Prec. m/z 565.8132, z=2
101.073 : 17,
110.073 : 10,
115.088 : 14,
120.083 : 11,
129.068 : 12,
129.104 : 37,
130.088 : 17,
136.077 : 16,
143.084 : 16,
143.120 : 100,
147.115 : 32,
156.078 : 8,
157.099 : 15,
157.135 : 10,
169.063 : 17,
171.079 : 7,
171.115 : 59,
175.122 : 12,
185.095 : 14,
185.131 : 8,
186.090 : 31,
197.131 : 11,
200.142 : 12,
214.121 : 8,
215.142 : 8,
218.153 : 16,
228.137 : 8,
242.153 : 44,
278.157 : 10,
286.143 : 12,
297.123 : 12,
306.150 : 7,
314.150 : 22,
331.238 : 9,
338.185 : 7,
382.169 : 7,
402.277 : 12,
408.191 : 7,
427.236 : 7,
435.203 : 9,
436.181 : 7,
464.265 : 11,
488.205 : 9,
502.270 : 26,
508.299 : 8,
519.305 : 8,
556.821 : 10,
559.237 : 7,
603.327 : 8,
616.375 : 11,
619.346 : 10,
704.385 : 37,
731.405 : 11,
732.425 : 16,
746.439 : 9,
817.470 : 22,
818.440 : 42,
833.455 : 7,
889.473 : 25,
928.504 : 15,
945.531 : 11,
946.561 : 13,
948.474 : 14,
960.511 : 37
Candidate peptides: {"GQQLGQQLMK": "99%"}
Formula: C47H83N15O15S; Calculated monoisotopic mass: 1129.5914 Da; Precursor error: +18.1 ppm; Backbone bonds with an ion: 6 of 9; Neutral mass: 1129.612 Da
Peak assignments: Q immonium at 101.073; y1-H2O at 129.104; y1-NH3 at 130.088; y1 at 147.115; b2-NH3 at 169.063; b2 at 186.090; y2 at 278.157; b3-NH3 at 297.123; b3 at 314.150; b4 at 427.236; y4 at 519.305; y6 at 704.385; y7 at 817.470; y8-NH3 at 928.504; y8 at 945.531

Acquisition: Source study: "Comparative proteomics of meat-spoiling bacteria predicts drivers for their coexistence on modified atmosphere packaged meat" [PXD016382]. Sample conditions: material: bacterial cells; medium: meat simulation medium; time: exponential growth phase. Protease used: trypsin. Note that the data were acquired on Q Exactive HF-X with HCD fragmentation.